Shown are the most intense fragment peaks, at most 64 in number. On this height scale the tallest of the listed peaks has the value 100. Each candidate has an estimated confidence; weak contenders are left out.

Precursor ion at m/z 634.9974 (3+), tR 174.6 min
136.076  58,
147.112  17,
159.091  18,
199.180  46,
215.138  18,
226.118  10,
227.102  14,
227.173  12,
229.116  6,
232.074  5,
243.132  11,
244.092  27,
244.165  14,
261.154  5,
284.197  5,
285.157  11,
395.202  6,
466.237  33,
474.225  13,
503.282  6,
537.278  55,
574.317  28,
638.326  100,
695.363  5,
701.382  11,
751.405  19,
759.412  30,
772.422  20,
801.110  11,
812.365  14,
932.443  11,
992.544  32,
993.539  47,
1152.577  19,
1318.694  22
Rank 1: LEMLHATIDQLTAAGYR (highly likely, 90%)
Modifications: none | Molecular formula: C83H135N23O26S | Share of listed intensity explained: 47% | Backbone bonds with an ion: 7 of 16 | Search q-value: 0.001 | Protein: Coproporphyrinogen-III oxidase (hemN, Q88F35) | Location: 271-287 | Organism: Pseudomonas putida | Observed mass: 1901.970 Da | Order taken from the database: L1-E2, M3-A6, T7-Q10, G15-R17
Identified fragments:
136.076  58 <imm. Y>,
147.112  17 <n/a>,
159.091  18 <n/a>,
199.180  46 <n/a>,
215.138  18 <a2>,
226.118  10 <n/a>,
227.102  14 <n/a>,
227.173  12 <n/a>,
229.116  6 <internal ID>,
232.074  5 <n/a>,
243.132  11 <b2>,
244.092  27 <internal DQ>,
244.165  14 <n/a>,
261.154  5 <n/a>,
284.197  5 <n/a>,
285.157  11 <n/a>,
395.202  6 <y3>,
466.237  33 <y4>,
474.225  13 <n/a>,
503.282  6 <n/a>,
537.278  55 <y5>,
574.317  28 <n/a>,
638.326  100 <y6>,
695.363  5 <b6>,
701.382  11 <n/a>,
751.405  19 <y7>,
759.412  30 <n/a>,
772.422  20 <n/a>,
801.110  11 <n/a>,
812.365  14 <n/a>,
932.443  11 <n/a>,
992.544  32 <n/a>,
993.539  47 <n/a>,
1152.577  19 <b10>,
1318.694  22 <n/a>

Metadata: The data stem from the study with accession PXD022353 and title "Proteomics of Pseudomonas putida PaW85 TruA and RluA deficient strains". Material from Pseudomonas putida KT2440 was analysed. Sample conditions: strain: PaW85 (KT2440 isogenic); material: whole cells; genotype: rluA deletion; medium: M9 glucose + casamino acids; time: mid-log phase. Protein cleavage by trypsin. Recorded on LTQ Orbitrap XL.